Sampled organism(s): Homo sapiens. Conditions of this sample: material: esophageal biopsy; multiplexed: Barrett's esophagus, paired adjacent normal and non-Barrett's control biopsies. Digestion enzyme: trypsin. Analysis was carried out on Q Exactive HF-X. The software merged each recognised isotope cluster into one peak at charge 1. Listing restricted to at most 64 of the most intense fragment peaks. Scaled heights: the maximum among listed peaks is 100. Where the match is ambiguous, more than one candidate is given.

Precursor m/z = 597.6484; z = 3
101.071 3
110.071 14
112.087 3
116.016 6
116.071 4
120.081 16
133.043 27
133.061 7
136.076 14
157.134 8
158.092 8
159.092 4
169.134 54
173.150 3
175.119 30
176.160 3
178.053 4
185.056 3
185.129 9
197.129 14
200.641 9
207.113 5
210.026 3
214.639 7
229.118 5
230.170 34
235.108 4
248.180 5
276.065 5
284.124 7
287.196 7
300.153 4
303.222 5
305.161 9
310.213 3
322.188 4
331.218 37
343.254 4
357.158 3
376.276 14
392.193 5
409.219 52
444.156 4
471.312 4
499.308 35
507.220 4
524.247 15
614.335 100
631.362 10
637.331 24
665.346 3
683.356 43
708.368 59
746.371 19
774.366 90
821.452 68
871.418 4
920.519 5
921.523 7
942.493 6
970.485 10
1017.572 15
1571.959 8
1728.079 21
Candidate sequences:
1) [TMT6plex]-TPADC[Carbamidomethyl]PVIAIDSFR, probability 99%
Chemical formula: C76[13C]4H128N19[15N]O24S
Protein: Endoplasmic reticulum resident protein 44 (ERP44, Q9BS26)
Protein positions: 314-327
Taxon: Homo sapiens
Order not fixed by the main ion series: P2-A3
Annotated peaks: 112.087 immonium R-NH3 | 120.081 immonium F | 133.043 immonium C(cam) | 157.134 internal IA-CO | 158.092 y1-NH3 | 169.134 internal PV-CO | 175.119 y1 | 185.129 internal IA | 197.129 internal PV | 207.113 internal SF-CO | 229.118 internal ID | 230.170 intact tag | 235.108 internal SF | 276.065 internal DC[Carbamidomethyl] | 284.124 internal PAD | 300.153 internal AID | 303.222 a1 | 305.161 y2-NH3 | 310.213 internal PVI | 322.188 y2 | 331.218 b1 | 357.158 internal C[Carbamidomethyl]PV | 392.193 y3-NH3 | 409.219 y3 | 444.156 internal PADC[Carbamidomethyl] | 471.312 a3 | 499.308 b3 | 507.220 y4-NH3 | 524.247 y4 | 614.335 b4 | 637.331 y5 | 708.368 y6 | 746.371 a5 | 774.366 b5 | 821.452 y7 | 871.418 b6 | 920.519 y8 | 942.493 a7 | 970.485 b7 | 1017.572 y9